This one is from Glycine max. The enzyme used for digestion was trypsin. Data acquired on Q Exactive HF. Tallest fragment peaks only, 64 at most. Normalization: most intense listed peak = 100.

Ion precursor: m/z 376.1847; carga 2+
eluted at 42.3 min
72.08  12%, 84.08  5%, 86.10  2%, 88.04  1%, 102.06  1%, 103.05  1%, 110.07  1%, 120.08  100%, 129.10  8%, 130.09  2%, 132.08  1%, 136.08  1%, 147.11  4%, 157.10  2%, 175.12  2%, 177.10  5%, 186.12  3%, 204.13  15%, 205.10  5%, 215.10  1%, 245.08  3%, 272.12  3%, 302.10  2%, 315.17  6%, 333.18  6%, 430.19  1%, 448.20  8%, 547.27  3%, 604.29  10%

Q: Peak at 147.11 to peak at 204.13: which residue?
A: Measured gap 57.02 versus residue mass 57.02: a match to glycine (G).

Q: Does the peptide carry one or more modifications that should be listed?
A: None to report.

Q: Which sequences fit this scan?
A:
- FGVDEGK - 99%

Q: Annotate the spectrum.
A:
m/z 72.08: V immonium
m/z 84.08: K-NH3 immonium
m/z 88.04: D immonium
m/z 102.06: E immonium
m/z 120.08: F immonium
m/z 129.10: y1-H2O+
m/z 130.09: y1-NH3+
m/z 147.11: y1+
m/z 157.10: internal GV
m/z 177.10: a2+
m/z 186.12: y2-H2O+
m/z 204.13: y2+
m/z 205.10: b2+
m/z 215.10: internal VD
m/z 245.08: internal DE
m/z 272.12: internal GVD
m/z 302.10: internal DEG
m/z 315.17: y3-H2O+
m/z 333.18: y3+
m/z 430.19: y4-H2O+
m/z 448.20: y4+
m/z 547.27: y5+
m/z 604.29: y6+